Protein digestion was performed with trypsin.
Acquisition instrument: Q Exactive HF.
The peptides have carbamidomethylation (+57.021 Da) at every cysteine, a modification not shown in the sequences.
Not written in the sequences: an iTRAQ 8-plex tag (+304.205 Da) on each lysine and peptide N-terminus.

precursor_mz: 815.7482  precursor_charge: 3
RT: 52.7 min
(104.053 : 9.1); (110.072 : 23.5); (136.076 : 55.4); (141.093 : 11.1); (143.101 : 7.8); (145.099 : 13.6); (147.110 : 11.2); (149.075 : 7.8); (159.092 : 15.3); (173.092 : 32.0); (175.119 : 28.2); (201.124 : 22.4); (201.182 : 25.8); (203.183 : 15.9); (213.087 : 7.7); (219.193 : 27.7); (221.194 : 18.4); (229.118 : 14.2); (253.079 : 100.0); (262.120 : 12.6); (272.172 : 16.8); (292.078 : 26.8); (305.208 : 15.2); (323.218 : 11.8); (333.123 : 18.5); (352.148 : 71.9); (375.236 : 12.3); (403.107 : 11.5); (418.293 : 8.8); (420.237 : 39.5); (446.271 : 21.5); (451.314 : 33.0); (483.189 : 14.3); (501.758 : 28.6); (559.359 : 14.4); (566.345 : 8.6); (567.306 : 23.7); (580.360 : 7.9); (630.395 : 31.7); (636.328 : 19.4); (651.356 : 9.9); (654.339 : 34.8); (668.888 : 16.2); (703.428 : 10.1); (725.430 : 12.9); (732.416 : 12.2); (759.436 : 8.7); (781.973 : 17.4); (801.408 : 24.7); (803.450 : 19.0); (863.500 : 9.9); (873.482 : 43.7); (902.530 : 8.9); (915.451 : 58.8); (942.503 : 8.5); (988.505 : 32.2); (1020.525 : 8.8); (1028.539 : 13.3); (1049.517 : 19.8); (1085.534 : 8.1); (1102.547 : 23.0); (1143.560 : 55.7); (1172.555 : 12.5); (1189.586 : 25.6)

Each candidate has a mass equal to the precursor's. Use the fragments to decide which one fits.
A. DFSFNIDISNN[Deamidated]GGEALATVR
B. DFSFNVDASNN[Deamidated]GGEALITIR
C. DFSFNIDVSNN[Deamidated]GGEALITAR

DFSFNIDISNN[Deamidated]GGEALATVR, listed as A. Count the b and y ions that match: 17 for A, 6 for B and 9 for C.

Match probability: 0.99
Labelled peaks:
175.119	y1
375.236	y3
420.237	b1
446.271	y4
559.359	y5
567.306	b2
630.395	y6
636.328	b3-H2O
654.339	b3
759.436	y7
801.408	b4
873.482	y9
915.451	b5
988.505	y10
1028.539	b6
1085.534	y11-NH3
1102.547	y11
1143.560	b7
1172.555	y12-NH3
1189.586	y12